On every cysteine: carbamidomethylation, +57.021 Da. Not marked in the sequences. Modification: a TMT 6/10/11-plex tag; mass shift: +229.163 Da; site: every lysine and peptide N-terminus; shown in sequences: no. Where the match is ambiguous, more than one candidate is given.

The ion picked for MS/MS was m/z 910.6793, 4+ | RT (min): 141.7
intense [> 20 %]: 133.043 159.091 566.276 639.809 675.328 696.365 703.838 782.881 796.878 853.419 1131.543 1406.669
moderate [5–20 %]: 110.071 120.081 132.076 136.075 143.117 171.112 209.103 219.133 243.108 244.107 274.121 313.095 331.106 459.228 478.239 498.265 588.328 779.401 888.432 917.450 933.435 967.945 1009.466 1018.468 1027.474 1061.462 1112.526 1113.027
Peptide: RSDAEEVDFAGWLCSTIGLNQPST[+79.9663]PTHAASI (95%)
Mods: phosphorylation on T24
Chemical formula: C151[13C]4H241N41[15N]O55PS
Error: -0.9 ppm
Bonds covered: 15 of 30
Protein: Dual specificity mitogen-activated protein kinase kinase 1 (Map2k1, P31938)
Position in protein: 363-393
Order taken from the database: R1-D3, A4-E6, V7-D8, S15-T16, I17-G18, L19-Q21, P22-T24, P25-T26, H27-A29, S30-I31
Annotation: {"imm(H)": 110.071, "imm(F)": 120.081, "imm(C(cam))": 133.043, "int. IG-28": 143.117, "imm(W)": 159.091, "int. IG": 171.112, "int. HA": 209.103, "y2": 219.133, "int. NQ": 243.108, "int. GW": 244.107, "int. LC": 274.121, "b6^2": 459.228, "int. PTHAA": 478.239, "y5": 498.265, "b8^2": 566.276, "b3": 588.328, "b9^2": 639.809, "b10^2": 675.328, "y7": 696.365, "b11^2": 703.838, "y8-98": 779.401, "b12^2": 796.878, "b13^2": 853.419, "b6": 917.450, "b14^2": 933.435, "b16-18^2": 1018.468, "b16^2": 1027.474, "y10": 1061.462, "b18^2": 1112.526, "b18^2 iso1": 1113.027, "b8": 1131.543, "b11": 1406.669}

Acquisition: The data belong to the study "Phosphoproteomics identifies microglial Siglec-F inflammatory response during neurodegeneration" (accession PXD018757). The sample material stems from Mus musculus. Conditions of this sample: method: TMT labelled, phosphopeptide enrichment, LC-MS/MS; extract: phosphotyrosine enrichment. The digestion used trypsin. Fragment ions were generated by HCD.